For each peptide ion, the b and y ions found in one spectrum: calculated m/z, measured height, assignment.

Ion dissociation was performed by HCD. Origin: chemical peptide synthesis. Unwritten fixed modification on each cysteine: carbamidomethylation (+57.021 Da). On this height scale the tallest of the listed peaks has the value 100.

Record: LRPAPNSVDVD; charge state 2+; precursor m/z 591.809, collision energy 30
134.04	3	y1
233.11	22	y2
268.17	2	b5^2
270.19	22	b2
325.19	3	b6^2
348.14	4	y3
368.71	17	b7^2
418.24	7	b8^2
438.28	19	b4
475.76	48	b9^2
525.29	7	b10^2
535.34	1	b5
649.38	15	b6
736.41	25	b7
745.34	3	y7
835.48	27	b8
913.43	5	y9
950.51	100	b9
1049.57	3	b10

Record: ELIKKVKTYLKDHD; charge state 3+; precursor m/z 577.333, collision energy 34
243.13	100	b2
271.10	18	y2
356.22	6	b3
386.13	7	y3
420.29	11	b7^2
446.21	21	y7^2
510.26	14	y8^2
514.23	6	y4
559.80	13	y9^2
612.41	12	b5
623.84	39	y10^2
687.89	61	y11^2
711.48	14	b6
744.43	50	y12^2
790.37	14	y6
800.97	8	y13^2
891.42	57	y7
1019.52	27	y8
1118.58	23	y9
1246.68	7	y10

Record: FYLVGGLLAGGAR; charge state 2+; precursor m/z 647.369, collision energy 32
175.12	5	y1
303.18	2	y3
311.14	100	b2
360.20	10	y4
424.22	30	b3
431.24	14	y5
523.29	1	b4
544.32	14	y6
657.40	4	y7
714.43	15	y8
771.45	78	y9
870.52	36	y10
983.60	15	y11

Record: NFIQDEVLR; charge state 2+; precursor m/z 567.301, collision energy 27
175.12	7	y1
262.12	73	b2
288.20	7	y2
375.20	41	b3
380.20	4	y6^2
387.27	6	y3
436.75	12	y7^2
503.26	1	b4
510.28	5	y8^2
516.31	12	y4
631.34	36	y5
759.40	100	y6
872.48	88	y7
1019.55	2	y8

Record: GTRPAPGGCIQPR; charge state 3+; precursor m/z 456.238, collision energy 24
136.59	3	y2^2
159.08	6	b2
175.12	13	y1
257.16	7	y4^2
272.17	68	y2
290.66	17	b6^2
315.18	14	b3
319.17	22	b7^2
337.18	24	y5^2
347.69	31	b8^2
365.69	8	y6^2
400.23	95	y3
427.70	27	b9^2
442.72	69	y8^2
483.27	100	b5
484.24	11	b10^2
513.31	98	y4
548.27	11	b11^2
637.34	31	b7
673.35	37	y5
694.36	45	b8
730.37	27	y6
787.39	43	y7
854.39	45	b9
884.44	7	y8

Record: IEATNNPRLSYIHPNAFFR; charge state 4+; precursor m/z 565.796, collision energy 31
175.12	5	y1
243.13	28	b2
314.17	1	b3
376.20	19	y6^2
444.73	11	y7^2
469.26	2	y3
501.27	2	y8^2
539.96	3	y13^3
540.29	5	y4
577.97	2	y14^3
615.99	5	y15^3
630.32	1	b11^2
649.67	13	y16^3
654.34	6	y5
673.35	100	y17^3
682.86	1	y11^2
716.36	60	y18^3
751.39	56	y6
809.44	3	y13^2
866.46	2	y14^2
888.45	8	y7
923.48	3	y15^2
974.00	2	y16^2
1259.64	6	b11

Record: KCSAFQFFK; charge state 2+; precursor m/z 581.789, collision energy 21
147.11	11	y1
289.13	12	b2
294.18	8	y2
435.20	5	b7^2
441.25	6	y3
517.74	13	y8^2
569.31	3	y4
594.27	2	b5
716.38	3	y5
722.33	6	b6
787.41	2	y6
869.40	14	b7
874.45	36	y7
1016.47	15	b8
1034.48	100	y8

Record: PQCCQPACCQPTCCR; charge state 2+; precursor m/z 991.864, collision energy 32
175.12	3	y1
226.12	22	b2
335.15	4	y2
386.15	16	b3
495.18	5	y3
546.18	8	b4
596.23	3	y4
655.25	4	y10^2
674.24	11	b5
693.28	37	y5
771.29	1	b6
821.34	7	y6
842.33	2	b7
981.37	11	y7
1002.36	1	b8
1141.40	16	y8
1212.44	9	y9
1290.45	1	b10
1309.49	100	y10
1437.55	9	y11
1597.58	10	y12
1757.61	14	y13

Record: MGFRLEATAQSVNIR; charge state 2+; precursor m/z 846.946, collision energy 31
175.12	100	y1
492.24	48	b4
596.79	14	b11^2
703.35	14	b13^2
716.40	17	y6
734.37	48	b6
787.44	24	y7
888.49	45	y8
906.45	21	b8
959.53	79	y9
977.49	31	b9
1088.57	66	y10
1105.55	14	b10
1201.65	69	y11
1291.65	28	b12
1405.69	24	b13
1518.77	24	b14

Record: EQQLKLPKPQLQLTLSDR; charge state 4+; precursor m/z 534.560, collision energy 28
175.12	14	y1
189.09	1	y3^2
245.63	6	y4^2
258.11	7	b2
290.15	6	y2
296.16	10	y5^2
352.70	3	y6^2
370.72	2	b6^2
377.18	70	y3
386.17	6	b3
435.26	5	b11^3
477.95	8	b12^3
490.26	87	y4
499.25	7	b4
531.82	2	b9^2
549.33	8	b14^3
585.83	5	y10^2
591.31	100	y5
595.85	5	b10^2
626.71	2	y16^3
627.35	4	b5
652.39	16	b11^2
698.40	12	y12^2
704.39	57	y6
716.42	17	b12^2
740.43	9	b6
754.94	2	y13^2
772.96	7	b13^2
823.49	3	b14^2
832.45	5	y7
1170.65	2	y10